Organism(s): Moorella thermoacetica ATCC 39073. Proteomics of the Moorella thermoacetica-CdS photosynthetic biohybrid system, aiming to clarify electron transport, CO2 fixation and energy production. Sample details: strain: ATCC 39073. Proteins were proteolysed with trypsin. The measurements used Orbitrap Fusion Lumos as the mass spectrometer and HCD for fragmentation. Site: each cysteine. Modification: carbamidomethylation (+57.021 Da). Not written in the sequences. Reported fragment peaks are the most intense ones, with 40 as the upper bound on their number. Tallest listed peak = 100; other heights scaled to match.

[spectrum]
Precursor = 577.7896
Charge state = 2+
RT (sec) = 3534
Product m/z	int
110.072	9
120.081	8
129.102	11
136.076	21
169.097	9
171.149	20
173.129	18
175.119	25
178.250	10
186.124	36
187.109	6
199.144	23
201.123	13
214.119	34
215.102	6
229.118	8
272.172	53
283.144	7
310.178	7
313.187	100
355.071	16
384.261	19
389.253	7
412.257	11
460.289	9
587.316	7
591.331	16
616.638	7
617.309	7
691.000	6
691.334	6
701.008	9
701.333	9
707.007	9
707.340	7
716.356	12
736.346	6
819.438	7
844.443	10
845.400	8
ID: (pyro)-QVVEEVTDPR 99%
Chemical formula: C49H79N13O19
Precursor mass error: +2.7 ppm
Cleavages seen: 5 of 9
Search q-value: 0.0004
Neutral mass: 1153.565 Da
Stretches of unproven order: Q1-V3, V6-D8
Fragment assignments: y2 = 272.17 | y1 = 175.12 | y6 = 716.36 | y7 = 845.40 | b3 = 310.18 | y5 = 587.32